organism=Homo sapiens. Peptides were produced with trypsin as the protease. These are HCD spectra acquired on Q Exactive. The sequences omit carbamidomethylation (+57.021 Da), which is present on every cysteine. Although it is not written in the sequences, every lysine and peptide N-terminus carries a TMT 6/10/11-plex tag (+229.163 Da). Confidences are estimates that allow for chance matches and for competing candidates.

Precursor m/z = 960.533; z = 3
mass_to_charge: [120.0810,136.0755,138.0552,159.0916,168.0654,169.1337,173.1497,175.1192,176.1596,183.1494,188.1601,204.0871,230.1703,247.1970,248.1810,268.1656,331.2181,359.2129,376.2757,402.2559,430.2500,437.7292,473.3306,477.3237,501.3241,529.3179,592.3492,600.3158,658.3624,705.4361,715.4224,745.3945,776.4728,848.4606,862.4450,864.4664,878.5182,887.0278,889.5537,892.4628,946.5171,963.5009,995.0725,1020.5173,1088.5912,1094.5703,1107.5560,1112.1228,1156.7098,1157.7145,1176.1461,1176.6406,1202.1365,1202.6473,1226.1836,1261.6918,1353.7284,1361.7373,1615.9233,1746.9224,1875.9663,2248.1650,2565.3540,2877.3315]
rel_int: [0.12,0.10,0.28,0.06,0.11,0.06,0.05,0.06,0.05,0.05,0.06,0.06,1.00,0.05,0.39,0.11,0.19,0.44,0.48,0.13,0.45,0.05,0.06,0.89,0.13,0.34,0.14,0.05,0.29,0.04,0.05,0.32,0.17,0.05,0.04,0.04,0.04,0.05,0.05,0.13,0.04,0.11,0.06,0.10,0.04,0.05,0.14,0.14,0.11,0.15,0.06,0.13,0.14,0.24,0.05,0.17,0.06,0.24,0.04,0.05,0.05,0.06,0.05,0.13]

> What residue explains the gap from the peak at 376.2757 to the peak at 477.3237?
That is a gap of 101.0480, so it matches threonine (T) (residue mass 101.0477).

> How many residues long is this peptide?
Peptide length = 23 residues.

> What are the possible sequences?
EAVESFAGSPLSYRPVAIALDTK [near certain, 99%]

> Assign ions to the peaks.
120.08 is Imm-F | 136.08 is Imm-Y | 230.17 is whole tag | 268.17 is int(PVA) | 331.22 is a1 | 359.21 is b1 | 376.28 is y1 | 402.26 is a2 | 430.25 is b2 | 477.32 is y2 | 501.32 is a3 | 529.32 is b3 | 592.35 is y3 | 658.36 is b4 | 705.44 is y4 | 745.39 is b5 | 776.47 is y5 | 862.45 is b14(2+) | 864.47 is a6 | 878.52 is y14-NH3(2+) | 887.03 is y14(2+) | 889.55 is y6 | 892.46 is b6 | 963.50 is b7 | 1020.52 is b8 | 1107.56 is b9 | 1156.71 is y9 | 1157.71 is y9 isotope | 1176.15 is y20(2+) | 1176.64 is y20(2+) isotope | 1202.14 is b21(2+) | 1202.65 is b21(2+) isotope

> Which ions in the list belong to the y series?
y1, y2, y3, y4, y5, y6, y9, y14 and y20.

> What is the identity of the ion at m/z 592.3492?
Peak m/z 592.3492 -> y3: the last 3 residues (DTK), charge 1+.

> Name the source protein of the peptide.
Pyruvate kinase PKLR (PKLR, P30613), residues 136 to 158.

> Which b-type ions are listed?
b1, b2, b3, b4, b5, b6, b7, b8, b9, b14 and b21.